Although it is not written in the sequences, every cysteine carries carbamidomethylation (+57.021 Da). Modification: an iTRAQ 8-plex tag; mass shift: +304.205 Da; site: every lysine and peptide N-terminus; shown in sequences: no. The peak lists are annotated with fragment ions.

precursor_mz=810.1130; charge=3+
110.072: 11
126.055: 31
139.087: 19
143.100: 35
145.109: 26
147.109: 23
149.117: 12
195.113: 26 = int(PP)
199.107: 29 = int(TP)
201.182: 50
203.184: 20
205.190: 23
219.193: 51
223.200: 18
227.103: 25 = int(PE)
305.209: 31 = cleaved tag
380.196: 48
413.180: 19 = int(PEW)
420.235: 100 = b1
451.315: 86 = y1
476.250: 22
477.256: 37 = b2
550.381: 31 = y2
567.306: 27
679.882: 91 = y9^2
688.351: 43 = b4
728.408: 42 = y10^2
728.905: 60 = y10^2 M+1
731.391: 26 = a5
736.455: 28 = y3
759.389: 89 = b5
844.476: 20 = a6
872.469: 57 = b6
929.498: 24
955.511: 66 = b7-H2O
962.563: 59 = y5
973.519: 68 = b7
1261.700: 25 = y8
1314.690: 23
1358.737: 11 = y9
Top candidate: DGPNALTPPPTTPEWVK
Match confidence: confident
PTMs: only the fixed ones
Calculated mass: 2427.3259 Da
Share of listed intensity explained: 70%
Order not fixed by the main ion series: P3-N4, P10-T12, P13-E14

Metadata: Enzyme used for proteolysis: trypsin. Run on Q Exactive.